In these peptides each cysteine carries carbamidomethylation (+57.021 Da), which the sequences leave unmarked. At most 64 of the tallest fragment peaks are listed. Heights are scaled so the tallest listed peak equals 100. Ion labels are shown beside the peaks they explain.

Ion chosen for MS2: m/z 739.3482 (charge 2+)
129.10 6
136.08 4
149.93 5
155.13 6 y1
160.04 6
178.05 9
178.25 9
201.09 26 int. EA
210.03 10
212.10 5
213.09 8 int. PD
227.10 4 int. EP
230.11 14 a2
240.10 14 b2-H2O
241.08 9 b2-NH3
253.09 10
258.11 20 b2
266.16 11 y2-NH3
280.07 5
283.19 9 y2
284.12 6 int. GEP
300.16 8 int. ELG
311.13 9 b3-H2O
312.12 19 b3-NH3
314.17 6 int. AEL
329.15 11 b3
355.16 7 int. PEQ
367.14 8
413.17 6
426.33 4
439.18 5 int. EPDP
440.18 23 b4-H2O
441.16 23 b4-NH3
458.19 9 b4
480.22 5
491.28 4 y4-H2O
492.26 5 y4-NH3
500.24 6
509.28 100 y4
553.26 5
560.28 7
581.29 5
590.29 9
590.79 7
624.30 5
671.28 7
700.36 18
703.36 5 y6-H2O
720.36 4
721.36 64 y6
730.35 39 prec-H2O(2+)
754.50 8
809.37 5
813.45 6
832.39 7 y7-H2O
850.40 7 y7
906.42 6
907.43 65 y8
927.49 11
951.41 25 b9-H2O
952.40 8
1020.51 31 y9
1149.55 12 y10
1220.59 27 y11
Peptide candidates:
  QEAELGEPDPEQK(+8.01) 99%
Explained intensity: 75%; Backbone bonds with an ion: 9 of 12; From protein: Myosin phosphatase Rho-interacting protein (MPRIP, Q6WCQ1); Residues the ladder does not order: Q1-E2, P8-D9, P10-E11

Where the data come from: Derived from Homo sapiens. Sample conditions: strain: PC-3; material: cells; extract: streptavidin pull-down of APEX-biotinylated proteins; silac mix: light empty-vector APEX control and heavy APEX-G3BP1. Digested with trypsin. The mass spectrometer used was Orbitrap Fusion Lumos, with HCD as the fragmentation method.